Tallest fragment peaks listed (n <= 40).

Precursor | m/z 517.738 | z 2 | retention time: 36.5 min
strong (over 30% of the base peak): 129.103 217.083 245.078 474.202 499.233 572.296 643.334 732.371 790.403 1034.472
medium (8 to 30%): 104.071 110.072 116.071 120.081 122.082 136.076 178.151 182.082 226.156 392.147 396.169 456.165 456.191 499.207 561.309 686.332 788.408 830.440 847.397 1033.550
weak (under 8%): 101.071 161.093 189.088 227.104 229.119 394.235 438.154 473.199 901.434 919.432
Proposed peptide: DEFAPRHY
Match confidence: high, 99%
Mods: none | Elemental formula: C47H63N13O14 | Monoisotopic mass: 1033.4617 Da | Intensity explained: 47% | Bonds covered: 4 of 7 | From protein: Chromosome transmission fidelity protein 18 homolog (CHTF18, Q8WVB6) | Protein positions: 284-291 | Taxon: Homo sapiens | Residues whose order the peaks leave open: D1-E2, P5-H7
Interpreted peaks:
  110.07 imm H
  120.08 imm F
  136.08 imm Y
  182.08 y1
  217.08 a2
  245.08 b2
  392.15 b3
  572.30 y4
  643.33 y5
  790.40 y6
  901.43 y7-H2O
  1034.47 parent

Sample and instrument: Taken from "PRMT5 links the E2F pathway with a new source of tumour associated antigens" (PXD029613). The sample was obtained from Homo sapiens. Conditions of this sample: strain: HCT116; material: colon cancer cells. No enzymatic digestion preceded the measurement of these peptides. Acquisition was done on Orbitrap Fusion Lumos.